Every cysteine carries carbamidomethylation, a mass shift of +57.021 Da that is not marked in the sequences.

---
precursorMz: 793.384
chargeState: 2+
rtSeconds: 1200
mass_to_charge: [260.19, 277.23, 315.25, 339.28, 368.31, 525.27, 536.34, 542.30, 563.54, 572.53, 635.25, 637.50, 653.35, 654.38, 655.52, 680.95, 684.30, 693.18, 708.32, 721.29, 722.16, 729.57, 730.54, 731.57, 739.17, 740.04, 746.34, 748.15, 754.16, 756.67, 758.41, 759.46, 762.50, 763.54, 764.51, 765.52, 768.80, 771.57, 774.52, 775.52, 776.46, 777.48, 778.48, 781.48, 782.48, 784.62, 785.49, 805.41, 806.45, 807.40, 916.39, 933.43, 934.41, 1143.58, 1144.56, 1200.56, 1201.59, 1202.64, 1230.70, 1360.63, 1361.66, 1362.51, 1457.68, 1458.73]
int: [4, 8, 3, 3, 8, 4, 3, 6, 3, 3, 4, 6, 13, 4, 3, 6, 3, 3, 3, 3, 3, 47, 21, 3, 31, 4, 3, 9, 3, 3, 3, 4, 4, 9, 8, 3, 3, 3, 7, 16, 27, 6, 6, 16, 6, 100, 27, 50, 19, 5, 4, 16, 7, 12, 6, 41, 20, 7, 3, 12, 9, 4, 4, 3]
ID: KPCGPIQPATCNSR, almost certain, 99%
PTMs: only the fixed ones
Formula: C64H108N22O21S2
Calculated mass: 1584.7501 Da
Matched intensity: 61%
Bonds covered: 8 of 13
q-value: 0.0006
From protein: Mucin-5B (MUC5B, Q9HC84)
Protein positions: 5366-5379
Specificity: one end was not made by the enzyme
Residues whose order the peaks leave open: P5-I6, A9-T10, C11-R14
Peak identities:
784.62  p-H2O(2+)
805.41  y7
729.57  y13(2+)
1200.56  y11
1201.59  y11 iso1
806.45  y7 iso1
781.48  b7
933.43  y8
653.35  b6
1143.58  y10
1360.63  y12
1361.66  y12 iso1
763.54  b7-H2O
368.31  b3-H2O
934.41  y8 iso1
680.95  y12(2+)
1144.56  y10 iso1
782.48  b7 iso1
1457.68  y13
654.38  b6 iso1
916.39  y8-NH3
536.34  y4
1458.73  y13 iso1
708.32  y6

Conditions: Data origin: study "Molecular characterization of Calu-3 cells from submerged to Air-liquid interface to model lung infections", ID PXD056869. The sample is from Homo sapiens. Sample details: strain: Calu-3; material: lung epithelial cells. Protease for the digest: trypsin. Fragment spectra were generated by CID and measured on LTQ Orbitrap Velos. Low-resolution MS/MS; allow 0.5 m/z on fragment masses.